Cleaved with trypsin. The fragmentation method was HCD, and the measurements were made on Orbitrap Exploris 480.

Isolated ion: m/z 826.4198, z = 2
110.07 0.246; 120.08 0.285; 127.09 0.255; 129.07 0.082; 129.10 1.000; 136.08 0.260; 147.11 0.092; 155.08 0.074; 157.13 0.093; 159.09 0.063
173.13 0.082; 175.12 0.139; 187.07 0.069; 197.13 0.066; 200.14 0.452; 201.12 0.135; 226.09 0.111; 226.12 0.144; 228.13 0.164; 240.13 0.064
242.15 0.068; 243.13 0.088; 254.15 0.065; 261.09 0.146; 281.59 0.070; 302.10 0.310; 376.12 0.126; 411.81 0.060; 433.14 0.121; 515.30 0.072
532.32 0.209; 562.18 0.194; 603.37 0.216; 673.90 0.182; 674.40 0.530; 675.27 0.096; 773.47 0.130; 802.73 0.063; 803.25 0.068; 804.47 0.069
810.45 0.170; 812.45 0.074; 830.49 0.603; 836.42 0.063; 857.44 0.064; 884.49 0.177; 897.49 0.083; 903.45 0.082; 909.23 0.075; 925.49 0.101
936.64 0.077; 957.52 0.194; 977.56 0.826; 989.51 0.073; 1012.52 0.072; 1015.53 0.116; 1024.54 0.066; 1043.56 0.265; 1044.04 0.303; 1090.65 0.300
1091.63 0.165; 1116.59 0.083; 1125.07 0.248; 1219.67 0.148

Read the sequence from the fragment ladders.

The neutral mass of the precursor (m/z 826.4198, 2+) is 1650.825 Da.

y-ion ladder, read starting at the C-terminus, from H2O plus a proton (19.018):
y1 175.12: +156.10 = R
y(n) 532.32: +357.20 = a gap of unknown composition
y(n) 603.37: +71.05 = A
y(n) 674.40: +71.03 = A
y(n) 773.47: +99.07 = V
y(n) 830.49: +57.02 = G
y(n) 977.56: +147.07 = F
y(n) 1090.65: +113.09 = L/I
y(n) 1219.67: +129.02 = E
Taking the last y ion from MH+ leaves 432.16 = a gap of unknown composition

The b-ion series, read from the N-terminus, with a start of 1.007 (one proton):
b(n) 187.07: +186.06 = a gap that fits W, or A + D, or E + G (order open)
b(n) 302.10: +115.03 = D
b(n) 433.14: +131.04 = M
b(n) 562.18: +129.04 = E
b(n) 675.27: +113.09 = L/I

The steps fix [186.06 Da]DMELFGVAA[357.20 Da]R, where a mass stands for residues that they leave open. Mass does not tell L from I, so L stands for either.

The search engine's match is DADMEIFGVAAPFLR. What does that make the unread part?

186.06 = DA (calculated 186.064)
357.20 = PFL (calculated 357.205)
Calculated mass 1650.808 Da; observed 1650.825 Da.

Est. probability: 0.99
Peak assignments: immonium F at 120.08, y_1 at 175.12, b_2 at 187.07, int. GVA at 228.13, int. AAP at 240.13, int. VAA at 242.15, b_3 at 302.10, int. DME at 376.12, b_4 at 433.14, y_4-NH3 at 515.30, y_4 at 532.32, b_5 at 562.18, y_5 at 603.37, y_6 at 674.40, b_6 at 675.27, y_7 at 773.47, y_8 at 830.49, y_9 at 977.56, y_10 at 1090.65, y_11 at 1219.67